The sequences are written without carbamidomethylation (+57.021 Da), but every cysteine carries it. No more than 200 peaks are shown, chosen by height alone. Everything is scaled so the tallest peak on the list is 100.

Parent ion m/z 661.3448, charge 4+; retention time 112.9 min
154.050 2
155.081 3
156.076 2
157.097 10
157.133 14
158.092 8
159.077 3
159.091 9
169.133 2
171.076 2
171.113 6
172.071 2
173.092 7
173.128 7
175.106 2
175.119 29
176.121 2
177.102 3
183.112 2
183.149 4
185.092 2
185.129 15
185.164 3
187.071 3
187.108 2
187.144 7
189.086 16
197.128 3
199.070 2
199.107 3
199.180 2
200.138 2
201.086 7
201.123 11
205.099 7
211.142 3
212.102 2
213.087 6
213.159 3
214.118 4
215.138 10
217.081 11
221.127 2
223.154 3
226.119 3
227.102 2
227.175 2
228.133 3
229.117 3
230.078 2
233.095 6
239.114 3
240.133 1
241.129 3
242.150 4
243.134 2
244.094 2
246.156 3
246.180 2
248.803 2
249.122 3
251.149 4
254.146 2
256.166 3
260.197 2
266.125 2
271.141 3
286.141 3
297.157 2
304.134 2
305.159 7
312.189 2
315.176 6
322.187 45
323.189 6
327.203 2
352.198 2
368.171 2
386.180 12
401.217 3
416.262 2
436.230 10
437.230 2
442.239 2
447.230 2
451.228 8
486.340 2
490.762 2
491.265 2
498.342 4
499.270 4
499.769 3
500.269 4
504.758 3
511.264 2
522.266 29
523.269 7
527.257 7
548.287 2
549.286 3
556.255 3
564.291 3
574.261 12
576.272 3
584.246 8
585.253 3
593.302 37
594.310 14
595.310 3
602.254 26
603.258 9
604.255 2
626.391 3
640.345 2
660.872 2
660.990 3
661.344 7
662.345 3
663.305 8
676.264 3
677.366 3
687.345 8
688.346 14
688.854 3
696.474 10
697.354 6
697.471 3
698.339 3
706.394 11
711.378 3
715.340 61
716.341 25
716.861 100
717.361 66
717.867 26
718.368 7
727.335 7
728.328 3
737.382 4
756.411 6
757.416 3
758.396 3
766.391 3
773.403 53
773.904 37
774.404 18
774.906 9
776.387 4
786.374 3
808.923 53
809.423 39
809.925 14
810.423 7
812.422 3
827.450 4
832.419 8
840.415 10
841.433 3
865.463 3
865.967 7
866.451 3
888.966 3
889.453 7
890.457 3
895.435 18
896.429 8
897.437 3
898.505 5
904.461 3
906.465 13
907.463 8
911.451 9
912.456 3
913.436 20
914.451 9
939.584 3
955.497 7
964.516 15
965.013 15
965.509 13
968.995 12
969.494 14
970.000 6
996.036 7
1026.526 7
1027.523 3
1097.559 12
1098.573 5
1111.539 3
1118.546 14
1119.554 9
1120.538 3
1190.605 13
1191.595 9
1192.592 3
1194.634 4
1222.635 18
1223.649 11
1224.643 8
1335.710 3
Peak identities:
| m/z | ion |
|---|---|
| 157.133 | internal IA-CO |
| 158.092 | y1-NH3 |
| 159.077 | internal GT |
| 171.113 | internal LG |
| 173.092 | internal AE-CO |
| 175.119 | y1 |
| 176.121 | y1 M+1 |
| 183.149 | internal IP-CO |
| 185.092 | internal PD-CO |
| 185.129 | internal IA |
| 187.071 | internal DA |
| 187.144 | internal TI-CO |
| 189.086 | a2 |
| 197.128 | internal TI-H2O |
| 199.070 | b2-H2O |
| 199.107 | internal PT |
| 201.086 | internal AE |
| 211.142 | internal IP |
| 213.087 | internal PD |
| 215.138 | internal TI |
| 217.081 | b2 |
| 221.127 | internal FT-CO |
| 223.154 | internal HI-CO |
| 226.119 | y3++ |
| 239.114 | internal TH |
| 242.150 | internal ALG |
| 243.134 | internal EI |
| 249.122 | internal FT |
| 251.149 | internal HI |
| 256.166 | internal IAA |
| 297.157 | y5++ |
| 305.159 | y2-NH3 |
| 312.189 | internal IPT |
| 315.176 | internal GTR |
| 322.187 | y2 |
| 323.189 | y2 M+1 |
| 352.198 | internal THI |
| 368.171 | internal FTH-H2O |
| 386.180 | internal FTH |
| 451.228 | y3 |
| 504.758 | b9-H2O++ |
| 522.266 | y4 |
| 523.269 | y4 M+1 |
| 549.286 | b10++ |
| 574.261 | a5 |
| 576.272 | y5-NH3 |
| 584.246 | b5-H2O |
| 585.253 | b5-H2O M+1 |
| 593.302 | y5 |
| 594.310 | y5 M+1 |
| 595.310 | y5 M+2 |
| 602.254 | b5 |
| 603.258 | b5 M+1 |
| 661.344 | p++++ |
| 687.345 | a6 |
| 688.346 | y12++ |
| 688.854 | y12++ M+1 |
| 706.394 | y6 |
| 715.340 | b6 |
| 716.341 | b6 M+1 |
| 716.861 | y13++ |
| 717.361 | y13++ M+1 |
| 717.867 | y13++ M+2 |
| 718.368 | y13++ M+3 |
| 773.403 | y14++ |
| 773.904 | y14++ M+1 |
| 774.404 | y14++ M+2 |
| 774.906 | y14++ M+3 |
| 808.923 | y15++ |
| 809.423 | y15++ M+1 |
| 809.925 | y15++ M+2 |
| 810.423 | y15++ M+3 |
| 865.463 | y16++ |
| 865.967 | y16++ M+1 |
| 895.435 | b8-H2O |
| 904.461 | b17++ |
| 906.465 | y8 |
| 907.463 | y8 M+1 |
| 913.436 | b8 |
| 964.516 | y18++ |
| 965.013 | y18++ M+1 |
| 965.509 | y18++ M+2 |
| 968.995 | b18++ |
| 969.494 | b18++ M+1 |
| 970.000 | b18++ M+2 |
| 1026.526 | b9 |
| 1027.523 | b9 M+1 |
| 1097.559 | b10 |
| 1118.546 | y10 |
| 1119.554 | y10 M+1 |
Candidate sequences:
#1 SEFTHIPTIALGTRPDAEIAAEFR (0.99)
Error: +0.0 ppm | Bond coverage: 17 of 23 | Organism: Ruegeria pomeroyi | Neutral mass: 2641.350 Da

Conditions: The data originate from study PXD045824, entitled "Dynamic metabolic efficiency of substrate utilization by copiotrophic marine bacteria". The study covers Alteromonas macleodii and Ruegeria pomeroyi DSS-3. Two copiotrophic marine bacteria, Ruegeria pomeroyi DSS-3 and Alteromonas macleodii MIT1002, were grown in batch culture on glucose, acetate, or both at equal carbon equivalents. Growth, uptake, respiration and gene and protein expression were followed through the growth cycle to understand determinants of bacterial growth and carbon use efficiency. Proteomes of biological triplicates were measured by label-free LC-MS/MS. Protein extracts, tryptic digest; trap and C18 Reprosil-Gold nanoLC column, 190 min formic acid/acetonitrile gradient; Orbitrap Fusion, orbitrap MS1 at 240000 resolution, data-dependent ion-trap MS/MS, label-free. Conditions of this sample: strain: DSS-3; material: cells; medium: acetate. Proteolysis: trypsin. The mass spectrometer used for acquisition was Orbitrap Fusion.